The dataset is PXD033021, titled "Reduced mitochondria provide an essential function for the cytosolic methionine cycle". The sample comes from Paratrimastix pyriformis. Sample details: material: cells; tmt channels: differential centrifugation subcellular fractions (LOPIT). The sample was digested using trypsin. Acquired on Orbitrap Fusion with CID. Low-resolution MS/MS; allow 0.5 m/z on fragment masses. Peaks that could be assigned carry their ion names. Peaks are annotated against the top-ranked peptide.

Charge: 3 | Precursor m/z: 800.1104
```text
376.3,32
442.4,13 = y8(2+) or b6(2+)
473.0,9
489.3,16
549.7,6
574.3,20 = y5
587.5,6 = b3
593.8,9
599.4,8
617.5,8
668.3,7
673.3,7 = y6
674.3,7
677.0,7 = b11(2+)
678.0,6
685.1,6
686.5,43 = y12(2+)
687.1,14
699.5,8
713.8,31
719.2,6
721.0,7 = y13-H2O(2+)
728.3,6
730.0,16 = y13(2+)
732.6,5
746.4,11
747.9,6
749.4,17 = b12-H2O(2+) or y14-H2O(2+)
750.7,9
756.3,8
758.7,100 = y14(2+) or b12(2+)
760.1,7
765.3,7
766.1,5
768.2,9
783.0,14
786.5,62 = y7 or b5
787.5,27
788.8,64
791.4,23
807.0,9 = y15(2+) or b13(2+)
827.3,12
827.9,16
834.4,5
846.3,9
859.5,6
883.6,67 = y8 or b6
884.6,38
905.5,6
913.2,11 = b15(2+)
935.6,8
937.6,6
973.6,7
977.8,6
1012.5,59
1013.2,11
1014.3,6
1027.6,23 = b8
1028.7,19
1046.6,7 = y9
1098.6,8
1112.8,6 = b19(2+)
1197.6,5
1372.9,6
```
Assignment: (+229.16)-LLMAQPGSPNNYPLVTQAVR (confidence 0.99)
Theoretical neutral mass: 2397.3041 Da | Mass error: +2.2 ppm | Explained intensity: 41% | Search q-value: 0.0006 | Species: Paratrimastix pyriformis